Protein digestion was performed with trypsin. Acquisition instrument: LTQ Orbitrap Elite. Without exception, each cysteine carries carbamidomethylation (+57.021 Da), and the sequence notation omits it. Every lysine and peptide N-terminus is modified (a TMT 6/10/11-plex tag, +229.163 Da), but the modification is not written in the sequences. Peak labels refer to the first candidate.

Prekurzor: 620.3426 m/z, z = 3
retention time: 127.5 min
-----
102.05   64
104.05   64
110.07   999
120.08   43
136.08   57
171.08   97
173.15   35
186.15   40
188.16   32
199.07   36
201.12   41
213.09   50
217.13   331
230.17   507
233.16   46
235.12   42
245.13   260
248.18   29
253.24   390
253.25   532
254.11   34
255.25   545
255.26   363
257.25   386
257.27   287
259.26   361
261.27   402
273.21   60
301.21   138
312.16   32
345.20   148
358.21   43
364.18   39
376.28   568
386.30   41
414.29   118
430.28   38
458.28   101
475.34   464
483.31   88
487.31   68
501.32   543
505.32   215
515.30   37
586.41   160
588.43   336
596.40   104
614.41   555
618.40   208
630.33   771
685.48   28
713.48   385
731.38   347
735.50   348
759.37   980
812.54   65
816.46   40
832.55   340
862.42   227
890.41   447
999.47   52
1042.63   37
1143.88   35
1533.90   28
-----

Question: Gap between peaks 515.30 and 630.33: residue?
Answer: Taking the difference yields 115.03, in agreement with aspartate (D), residue mass 115.03.

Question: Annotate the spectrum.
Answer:
* 376.28 = y1
* 475.34 = y2
* 588.43 = y3
* 735.50 = y4
* 832.55 = y5
* 345.20 = b1
* 458.28 = b2
* 515.30 = b3
* 630.33 = b4
* 759.37 = b5
* 890.41 = b6
* 430.28 = a2
* 487.31 = a3
* 731.38 = a5
* 862.42 = a6
* 217.13 = internal PF-CO
* 235.12 = internal HP
* 245.13 = internal PF
* 358.21 = internal PFI
* 102.05 = imm E
* 104.05 = imm M
* 110.07 = imm H
* 120.08 = imm F
* 230.17 = cleaved tag

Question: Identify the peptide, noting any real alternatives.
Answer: DIGDEMHPFIVK [almost certain]

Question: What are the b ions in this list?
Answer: b1, b2, b3, b4, b5 and b6.

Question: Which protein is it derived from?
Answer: Uncharacterized protein (MGAL_10B000850, A0A8B6FT57), residues 508 to 519.

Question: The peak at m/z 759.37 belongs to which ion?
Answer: m/z 759.37 is b5: the first 5 residues (DIGDE), charge 1+.